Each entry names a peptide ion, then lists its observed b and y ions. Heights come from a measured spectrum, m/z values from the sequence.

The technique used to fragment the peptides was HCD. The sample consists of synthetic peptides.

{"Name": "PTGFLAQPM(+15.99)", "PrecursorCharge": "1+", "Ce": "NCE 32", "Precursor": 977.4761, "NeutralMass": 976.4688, "mass_to_charge": [166.053, 199.108, 256.129, 263.106, 391.165, 403.198, 462.202, 516.282, 587.319, 715.377, 812.430], "i": [22, 16, 22, 100, 7, 79, 2, 58, 66, 68, 4], "assignment": ["y1", "b2", "b3", "y2", "y3", "b4", "y4", "b5", "b6", "b7", "b8"]}

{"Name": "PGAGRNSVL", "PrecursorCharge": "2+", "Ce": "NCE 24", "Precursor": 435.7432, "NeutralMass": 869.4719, "mass_to_charge": [132.102, 155.081, 226.119, 231.170, 277.146, 320.662, 370.196, 439.241, 553.284, 640.316, 645.368, 716.405, 739.385, 773.426], "i": [17, 13, 7, 3, 2, 25, 100, 2, 2, 13, 13, 29, 30, 78], "assignment": ["y1", "b2", "b3", "y2", "b6^2", "b7^2", "b8^2", "b5", "b6", "b7", "y6", "y7", "b8", "y8"]}

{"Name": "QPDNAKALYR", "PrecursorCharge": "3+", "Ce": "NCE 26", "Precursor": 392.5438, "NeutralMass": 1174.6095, "mass_to_charge": [175.119, 325.703, 338.182, 361.221, 418.243, 451.266, 475.756, 522.303, 524.283, 650.398, 721.436], "i": [12, 9, 37, 13, 16, 44, 30, 100, 11, 13, 5], "assignment": ["y1", "y5^2", "y2", "y6^2", "y7^2", "y3", "y8^2", "y4", "y9^2", "y5", "y6"]}

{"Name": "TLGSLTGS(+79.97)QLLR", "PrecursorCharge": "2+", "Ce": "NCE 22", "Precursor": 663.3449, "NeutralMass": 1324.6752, "mass_to_charge": [175.119, 215.139, 272.160, 288.203, 359.193, 401.287, 472.277, 556.279, 573.324, 753.365, 854.413, 967.497, 1038.487, 1054.529, 1111.551, 1151.571], "i": [37, 54, 12, 19, 29, 10, 19, 68, 13, 45, 92, 34, 12, 15, 100, 11], "assignment": ["y1", "b2", "b3", "y2", "b4", "y3", "b5", "y10^2", "b6", "y6", "y7", "y8", "b10", "y9", "y10", "b11"]}

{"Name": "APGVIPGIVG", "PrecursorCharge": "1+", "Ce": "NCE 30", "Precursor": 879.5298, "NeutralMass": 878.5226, "mass_to_charge": [169.097, 175.108, 226.119, 288.192, 325.187, 345.213, 438.271, 442.266, 535.324, 555.350, 592.345, 705.429, 804.498, 808.493], "i": [5, 2, 6, 2, 49, 2, 52, 100, 2, 14, 12, 15, 6, 3], "assignment": ["b2", "y2", "b3", "y3", "b4", "y4", "b5", "y5", "b6", "y6", "b7", "b8", "b9", "y9"]}

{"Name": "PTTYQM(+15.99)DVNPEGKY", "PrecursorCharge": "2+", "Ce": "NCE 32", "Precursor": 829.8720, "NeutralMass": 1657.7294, "mass_to_charge": [182.081, 199.108, 300.155, 310.176, 367.198, 463.219, 496.240, 591.277, 593.293, 598.766, 707.336, 739.335, 806.404, 853.340, 921.431, 952.408, 1066.451, 1068.467, 1359.589, 1460.636], "i": [5, 47, 21, 30, 65, 13, 11, 19, 100, 3, 30, 12, 12, 24, 13, 14, 21, 15, 6, 6], "assignment": ["y1", "b2", "b3", "y2", "y3", "b4", "y4", "b5", "y5", "y10^2", "y6", "b13^2", "y7", "b7", "y8", "b8", "b9", "y9", "y11", "y12"]}

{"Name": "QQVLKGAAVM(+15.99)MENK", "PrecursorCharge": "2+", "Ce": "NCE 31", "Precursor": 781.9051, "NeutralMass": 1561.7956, "mass_to_charge": [147.113, 257.124, 261.156, 356.193, 390.198, 521.239, 547.770, 668.274, 717.876, 767.343, 838.380, 966.438, 1094.533, 1207.617, 1306.686], "i": [25, 56, 58, 52, 9, 10, 12, 12, 6, 9, 23, 100, 48, 42, 22], "assignment": ["y1", "b2", "y2", "b3", "y3", "y4", "y10^2", "y5", "y13^2", "y6", "y7", "y9", "y10", "y11", "y12"]}

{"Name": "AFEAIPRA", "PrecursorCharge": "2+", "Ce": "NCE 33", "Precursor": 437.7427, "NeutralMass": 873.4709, "mass_to_charge": [219.113, 228.650, 343.209, 348.155, 456.293, 527.330, 656.373, 803.441], "i": [26, 4, 3, 7, 47, 67, 100, 4], "assignment": ["b2", "y4^2", "y3", "b3", "y4", "y5", "y6", "y7"]}

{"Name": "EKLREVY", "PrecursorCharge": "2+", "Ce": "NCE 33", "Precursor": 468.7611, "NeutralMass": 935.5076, "mass_to_charge": [182.081, 258.145, 264.169, 281.150, 328.690, 371.229, 378.224, 404.240, 527.330, 566.293, 656.373, 679.377, 755.441, 807.472], "i": [100, 2, 2, 5, 2, 5, 6, 16, 5, 27, 13, 99, 14, 7], "assignment": ["y1", "b2", "b4^2", "y2", "b5^2", "b3", "b6^2", "y6^2", "b4", "y4", "b5", "y5", "b6", "y6"]}

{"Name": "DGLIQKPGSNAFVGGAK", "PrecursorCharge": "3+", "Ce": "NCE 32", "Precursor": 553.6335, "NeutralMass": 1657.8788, "mass_to_charge": [147.113, 173.056, 218.150, 275.171, 286.140, 332.193, 382.208, 399.224, 431.261, 502.762, 527.282, 566.809, 578.330, 630.838, 649.367, 687.380, 743.922, 763.410, 850.442, 907.463, 1004.516, 1132.611], "i": [7, 15, 3, 4, 77, 21, 1, 5, 18, 33, 1, 57, 18, 12, 9, 22, 2, 4, 3, 8, 100, 7], "assignment": ["y1", "b2", "y2", "y3", "b3", "y4", "y8^2", "b4", "y5", "y11^2", "b5", "y12^2", "y6", "y13^2", "y7", "y14^2", "y15^2", "y8", "y9", "y10", "y11", "y12"]}

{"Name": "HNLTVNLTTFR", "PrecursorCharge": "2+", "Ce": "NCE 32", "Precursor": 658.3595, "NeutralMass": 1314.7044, "mass_to_charge": [175.119, 252.109, 322.187, 365.193, 423.235, 466.241, 524.283, 565.309, 637.367, 679.352, 751.410, 792.436, 850.478, 951.526, 1064.610, 1178.653], "i": [10, 81, 3, 15, 4, 5, 8, 3, 8, 3, 29, 2, 32, 70, 95, 100], "assignment": ["y1", "b2", "y2", "b3", "y3", "b4", "y4", "b5", "y5", "b6", "y6", "b7", "y7", "y8", "y9", "y10"]}

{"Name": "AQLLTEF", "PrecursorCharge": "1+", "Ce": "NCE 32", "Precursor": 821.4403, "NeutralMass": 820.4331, "mass_to_charge": [166.086, 200.103, 295.129, 313.187, 396.177, 426.271, 527.319, 622.345, 656.361], "i": [2, 100, 5, 95, 5, 7, 6, 1, 2], "assignment": ["y1", "b2", "y2", "b3", "y3", "b4", "b5", "y5", "b6"]}